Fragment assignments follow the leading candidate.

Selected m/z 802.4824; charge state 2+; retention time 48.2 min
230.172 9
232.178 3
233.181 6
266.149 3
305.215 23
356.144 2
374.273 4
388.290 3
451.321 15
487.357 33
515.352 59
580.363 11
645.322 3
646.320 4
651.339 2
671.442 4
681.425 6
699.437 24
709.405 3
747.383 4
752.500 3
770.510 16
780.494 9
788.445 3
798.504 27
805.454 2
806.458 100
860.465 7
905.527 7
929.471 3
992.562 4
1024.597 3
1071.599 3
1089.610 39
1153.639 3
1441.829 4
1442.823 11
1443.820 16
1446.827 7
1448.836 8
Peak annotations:
305.22,tag ion
356.14,internal PEE
374.27,a_1+
451.32,y_1+
487.36,a_2+
515.35,b_2+
580.36,y_2+
671.44,a_4+
681.43,b_4-H2O+
699.44,b_4+
709.41,y_3+
770.51,a_5+
780.49,b_5-H2O+
788.45,y_4-H2O+
798.50,b_5+
806.46,y_4+
905.53,y_5+
992.56,y_6+
1024.60,b_7+
1071.60,y_7-H2O+
1089.61,y_7+
1153.64,b_8+
Possible identities:
1. [+304.2071]-PLPSVPEEK[+304.2071] 0.99
Formula: C61[13C]14H124N12[15N]4O21; Monoisotopic mass: 1602.9478 Da; Precursor mass error: +1.5 ppm; Matched intensity: 80%; Bonds covered: 7 of 8; Protein's organism: Homo sapiens; Measured neutral mass: 1602.950 Da

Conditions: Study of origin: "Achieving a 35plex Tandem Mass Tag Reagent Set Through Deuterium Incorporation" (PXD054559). The material is from Homo sapiens. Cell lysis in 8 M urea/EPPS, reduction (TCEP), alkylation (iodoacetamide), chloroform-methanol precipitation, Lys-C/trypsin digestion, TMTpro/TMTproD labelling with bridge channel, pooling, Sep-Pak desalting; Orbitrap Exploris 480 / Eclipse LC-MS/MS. Proteolytic enzyme: trypsin. For these spectra the fragmentation method was HCD.